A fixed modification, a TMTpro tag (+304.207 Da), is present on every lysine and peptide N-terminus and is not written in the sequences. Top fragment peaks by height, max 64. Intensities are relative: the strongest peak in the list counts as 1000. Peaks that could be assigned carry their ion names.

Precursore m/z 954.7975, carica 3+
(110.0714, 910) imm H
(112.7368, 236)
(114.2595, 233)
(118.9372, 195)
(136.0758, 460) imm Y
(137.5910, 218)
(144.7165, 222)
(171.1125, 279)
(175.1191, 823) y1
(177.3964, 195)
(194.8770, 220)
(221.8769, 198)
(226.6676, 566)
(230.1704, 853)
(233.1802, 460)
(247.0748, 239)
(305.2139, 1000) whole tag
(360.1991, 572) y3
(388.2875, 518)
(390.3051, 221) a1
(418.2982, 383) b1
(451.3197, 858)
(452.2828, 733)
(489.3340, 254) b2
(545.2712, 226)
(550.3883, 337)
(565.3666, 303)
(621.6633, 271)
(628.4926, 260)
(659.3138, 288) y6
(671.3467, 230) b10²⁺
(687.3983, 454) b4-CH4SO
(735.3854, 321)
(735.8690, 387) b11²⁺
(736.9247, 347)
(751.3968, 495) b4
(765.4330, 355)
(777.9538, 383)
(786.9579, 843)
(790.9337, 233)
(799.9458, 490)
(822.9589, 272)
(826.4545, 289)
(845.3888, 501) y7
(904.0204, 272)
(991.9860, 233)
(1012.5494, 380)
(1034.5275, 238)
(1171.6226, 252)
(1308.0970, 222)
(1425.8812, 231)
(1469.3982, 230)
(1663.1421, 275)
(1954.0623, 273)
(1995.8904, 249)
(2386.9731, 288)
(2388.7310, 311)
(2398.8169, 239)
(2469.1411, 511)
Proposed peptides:
1. LAM[+15.9949]DLPGHADEVYAVDWSPDGQR - 90%
Backbone bonds with an ion: 9 of 22 | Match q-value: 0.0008 | Taxon: Homo sapiens | Observed mass: 2861.371 Da

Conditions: The origin of the sample is Homo sapiens. Conditions of this sample: strain: LNCaP; material: nuclear lysate. Protease used: trypsin. Fragmentation by HCD; spectra measured on Orbitrap Exploris 480.